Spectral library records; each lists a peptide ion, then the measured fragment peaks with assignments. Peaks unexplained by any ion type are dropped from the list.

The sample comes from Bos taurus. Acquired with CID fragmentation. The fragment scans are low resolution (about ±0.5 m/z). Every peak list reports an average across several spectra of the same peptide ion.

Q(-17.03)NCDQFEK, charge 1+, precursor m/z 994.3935
```
329.10 13 b3
423.30 16 y3
426.20 4 b4-H2O
444.20 28 b4
533.40 25 y4-H2O
534.40 33 y4-NH3
551.40 37 y4
554.20 22 b5-H2O
555.30 8 b5-H2O 13C
572.20 33 b5
573.30 1 b5 13C
701.30 18 b6-H2O
702.30 7 b6-H2O 13C
719.30 100 b6
720.40 3 b6 13C
976.40 28 precursor-H2O
977.50 29 precursor-NH3
```
P(correct): 99%